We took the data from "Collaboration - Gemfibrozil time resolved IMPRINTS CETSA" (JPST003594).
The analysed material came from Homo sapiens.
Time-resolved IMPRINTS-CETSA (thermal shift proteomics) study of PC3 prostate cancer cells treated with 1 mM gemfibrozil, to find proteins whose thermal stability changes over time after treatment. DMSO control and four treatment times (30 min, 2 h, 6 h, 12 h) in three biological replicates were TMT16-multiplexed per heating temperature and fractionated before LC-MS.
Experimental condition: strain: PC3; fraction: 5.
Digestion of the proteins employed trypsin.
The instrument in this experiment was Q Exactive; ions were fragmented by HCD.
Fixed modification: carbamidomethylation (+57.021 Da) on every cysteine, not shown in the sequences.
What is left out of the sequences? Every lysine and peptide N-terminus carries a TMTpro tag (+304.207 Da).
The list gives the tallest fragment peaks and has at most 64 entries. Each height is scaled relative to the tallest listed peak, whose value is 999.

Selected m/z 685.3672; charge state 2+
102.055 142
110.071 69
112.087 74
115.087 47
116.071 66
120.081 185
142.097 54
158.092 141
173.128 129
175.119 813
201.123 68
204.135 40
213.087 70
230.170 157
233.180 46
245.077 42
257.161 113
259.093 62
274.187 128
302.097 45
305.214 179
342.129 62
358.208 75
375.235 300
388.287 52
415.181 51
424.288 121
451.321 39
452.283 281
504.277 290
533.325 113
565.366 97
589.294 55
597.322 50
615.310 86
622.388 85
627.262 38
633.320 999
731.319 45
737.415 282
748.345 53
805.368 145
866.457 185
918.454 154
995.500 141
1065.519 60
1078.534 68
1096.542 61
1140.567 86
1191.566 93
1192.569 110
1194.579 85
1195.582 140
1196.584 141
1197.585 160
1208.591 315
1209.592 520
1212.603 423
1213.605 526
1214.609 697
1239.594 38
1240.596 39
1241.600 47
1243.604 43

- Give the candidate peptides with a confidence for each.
  FLGDEETVR
Confidence: near certain, 99%

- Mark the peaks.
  {"y_1": 175.119, "y_2": 274.187, "y_3": 375.235, "y_4": 504.277, "y_5": 633.320, "y_6": 748.345, "y_7": 805.368, "y_8": 918.454, "b_1": 452.283, "b_2": 565.366, "b_3": 622.388, "b_4": 737.415, "b_5": 866.457, "b_6": 995.500, "b_7": 1096.542, "y_1-NH3": 158.092, "y_2-NH3": 257.161, "y_3-NH3": 358.208, "y_5-H2O": 615.310, "y_6-NH3": 731.319, "b_7-H2O": 1078.534, "a_1": 424.288, "internal TV-CO": 173.128, "internal TV": 201.123, "internal DE": 245.077, "internal EE": 259.093, "internal GDE": 302.097, "internal LGDE": 415.181, "immonium E": 102.055, "immonium R-NH3": 112.087, "immonium F": 120.081, "cleaved tag": 305.214}

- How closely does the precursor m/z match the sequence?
  Error -0.8 ppm vs. calculated m/z 685.3678.

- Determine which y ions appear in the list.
  y1, y2, y3, y4, y5, y6, y7 and y8.